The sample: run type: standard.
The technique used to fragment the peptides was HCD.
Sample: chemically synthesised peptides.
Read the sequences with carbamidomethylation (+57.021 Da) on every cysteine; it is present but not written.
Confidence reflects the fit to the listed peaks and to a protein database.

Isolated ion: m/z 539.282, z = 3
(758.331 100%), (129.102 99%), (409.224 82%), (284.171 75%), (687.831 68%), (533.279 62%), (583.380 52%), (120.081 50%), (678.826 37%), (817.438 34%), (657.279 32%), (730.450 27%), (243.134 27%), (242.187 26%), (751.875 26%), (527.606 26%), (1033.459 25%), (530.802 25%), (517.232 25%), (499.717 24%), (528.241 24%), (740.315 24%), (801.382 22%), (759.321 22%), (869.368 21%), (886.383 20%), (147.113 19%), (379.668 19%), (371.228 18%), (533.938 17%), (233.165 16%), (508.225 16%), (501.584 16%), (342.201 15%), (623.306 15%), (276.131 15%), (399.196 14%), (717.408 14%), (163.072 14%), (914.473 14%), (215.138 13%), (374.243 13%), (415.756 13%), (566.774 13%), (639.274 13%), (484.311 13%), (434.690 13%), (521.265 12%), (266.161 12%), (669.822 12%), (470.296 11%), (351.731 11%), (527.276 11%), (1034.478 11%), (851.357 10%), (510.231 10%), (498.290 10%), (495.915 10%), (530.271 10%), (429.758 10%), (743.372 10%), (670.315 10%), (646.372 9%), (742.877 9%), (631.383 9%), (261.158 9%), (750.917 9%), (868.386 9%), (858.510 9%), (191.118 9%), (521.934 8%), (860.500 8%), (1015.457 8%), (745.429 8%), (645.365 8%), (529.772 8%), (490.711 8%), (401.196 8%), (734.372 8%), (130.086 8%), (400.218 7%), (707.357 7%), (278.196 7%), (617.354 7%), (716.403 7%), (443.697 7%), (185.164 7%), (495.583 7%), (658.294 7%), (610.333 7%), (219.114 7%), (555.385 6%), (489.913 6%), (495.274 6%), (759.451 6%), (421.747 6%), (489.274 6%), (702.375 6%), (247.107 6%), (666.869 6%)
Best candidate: LKELVFQTEEDHK [almost certain]
Calculated monoisotopic mass: 1614.8253 Da
Matched intensity: 63%
Order not shown by the fragments: none
Ion assignments: y6 758.33; y1-H2O 129.10; y2 284.17; y11^2+ 687.83; prec-H2O^3+ 533.28; b5 583.38; F immonium 120.08; y11-H2O^2+ 678.83; y5 657.28; b6 730.45; internal-EL 243.13; b2 242.19; y12^2+ 751.88; y8 1033.46; y8^2+ 517.23; y4 528.24; y6-H2O 740.32; y7-NH3 869.37; y7 886.38; y1 147.11; y6^2+ 379.67; b3 371.23; y8-H2O^2+ 508.23; y12^3+ 501.58; internal-ELV 342.20; y10^2+ 623.31; y3 399.20; internal-EL-CO 215.14; y9^2+ 566.77; y5-H2O 639.27; b4 484.31; y7-H2O^2+ 434.69; y2-H2O 266.16; internal-KELV 470.30; y4-H2O 510.23; b7^2+ 429.76; y12-NH3^2+ 743.37; y12-H2O^2+ 742.88; y7-H2O 868.39; b7 858.51; y8-H2O 1015.46; y1-NH3 130.09; y7^2+ 443.70; a5 555.39; internal-ELVF 489.27